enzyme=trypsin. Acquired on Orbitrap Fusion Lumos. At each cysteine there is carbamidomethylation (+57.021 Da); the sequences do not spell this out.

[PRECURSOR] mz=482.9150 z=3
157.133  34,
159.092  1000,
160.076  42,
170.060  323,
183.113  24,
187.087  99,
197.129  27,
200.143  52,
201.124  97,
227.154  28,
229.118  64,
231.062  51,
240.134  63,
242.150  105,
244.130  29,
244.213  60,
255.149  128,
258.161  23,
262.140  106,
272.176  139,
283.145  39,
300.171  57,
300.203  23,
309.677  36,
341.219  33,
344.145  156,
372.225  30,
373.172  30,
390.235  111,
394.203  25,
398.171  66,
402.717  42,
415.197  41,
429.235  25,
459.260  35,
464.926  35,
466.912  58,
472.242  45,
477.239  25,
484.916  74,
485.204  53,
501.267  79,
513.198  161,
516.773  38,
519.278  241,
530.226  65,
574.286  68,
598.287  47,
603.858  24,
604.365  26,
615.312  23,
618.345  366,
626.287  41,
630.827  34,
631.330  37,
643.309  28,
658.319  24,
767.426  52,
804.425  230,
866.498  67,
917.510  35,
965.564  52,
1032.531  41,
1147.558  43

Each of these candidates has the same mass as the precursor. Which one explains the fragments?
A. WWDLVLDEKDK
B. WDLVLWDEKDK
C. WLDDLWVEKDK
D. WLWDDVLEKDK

C, peptide WLDDLWVEKDK. A count of matched b and y ions gives 5 for A, 7 for B, 18 for C and 7 for D.

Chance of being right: 0.99
Labelled peaks: 159.092 immonium W, 201.124 int(LD-CO), 229.118 int(LD), 231.062 int(DD), 244.130 y(2)-H2O, 262.140 y(2), 272.176 a(2), 300.171 b(2), 309.677 y(5)²⁺, 344.145 int(LDD), 372.225 y(3)-H2O, 373.172 int(EKD), 390.235 y(3), 394.203 y(6)-NH3²⁺, 402.717 y(6)²⁺, 415.197 b(3), 459.260 y(7)²⁺, 472.242 int(VEKD), 477.239 prec-NH3³⁺, 501.267 y(4)-H2O, 516.773 y(8)²⁺, 519.278 y(4), 530.226 b(4), 574.286 y(9)²⁺, 615.312 a(5), 618.345 y(5), 630.827 y(10)²⁺, 631.330 y(10)²⁺+i, 643.309 b(5), 804.425 y(6), 917.510 y(7), 1032.531 y(8), 1147.558 y(9)